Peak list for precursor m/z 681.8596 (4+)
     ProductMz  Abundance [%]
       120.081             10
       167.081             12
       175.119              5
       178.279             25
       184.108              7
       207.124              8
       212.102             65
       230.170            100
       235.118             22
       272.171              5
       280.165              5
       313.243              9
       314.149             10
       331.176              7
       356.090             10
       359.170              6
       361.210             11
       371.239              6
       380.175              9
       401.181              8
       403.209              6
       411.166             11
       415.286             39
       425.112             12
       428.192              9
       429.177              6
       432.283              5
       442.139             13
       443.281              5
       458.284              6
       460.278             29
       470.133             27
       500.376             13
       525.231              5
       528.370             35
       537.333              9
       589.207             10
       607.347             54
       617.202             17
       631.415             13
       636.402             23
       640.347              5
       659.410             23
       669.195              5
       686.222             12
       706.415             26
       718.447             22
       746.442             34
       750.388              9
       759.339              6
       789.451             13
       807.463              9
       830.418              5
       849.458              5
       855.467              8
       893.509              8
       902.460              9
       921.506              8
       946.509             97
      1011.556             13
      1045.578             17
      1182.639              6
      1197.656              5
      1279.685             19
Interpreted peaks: y1 at 175.119 | y6 at 750.388 | y7 at 849.458 | y8 at 946.509 | y9 at 1045.578 | y10 at 1182.639 | y11 at 1279.685 | y11 2+ at 640.347 | y17 2+ at 902.460 | b1 at 361.210 | b2 at 460.278 | b3 at 607.347 | b4 at 706.415 | b5 at 807.463 | b6 at 921.506 | b5-H2O at 789.451 | a2 at 432.283 | a6 at 893.509 | int PAPH at 403.209 | int PDGSPA at 525.231 | imm F at 120.081 | tag ion at 230.170
Shortlist:
#1 [+229.1629]-MVFVTNPDGSPAPHVPVGIQNYR (0.99)
Precursor mass error: +1.3 ppm; Intensity explained: 44%; Bond coverage: 13 of 22; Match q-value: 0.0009; Protein: Complement C3 (C3, A0A8C0NYP3); Location: 422-444; Specificity: one end was not made by the enzyme; Order taken from the database: P7-A12, G18-Y22

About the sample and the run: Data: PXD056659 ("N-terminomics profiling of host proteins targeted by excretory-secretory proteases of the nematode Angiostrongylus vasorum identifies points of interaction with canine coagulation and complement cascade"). Species listed for the study: Canis lupus familiaris and Angiostrongylus vasorum. Recorded for this sample: material: plasma (citrate); health: healthy; tmt channels: Angiostrongylus vasorum ESP-treated and PBS control, 5 dogs each; extract: post-polymer N-terminal peptides (TAILS). Proteins were subjected to digestion with trypsin. MS2 spectra: HCD, acquired on Orbitrap Fusion Lumos.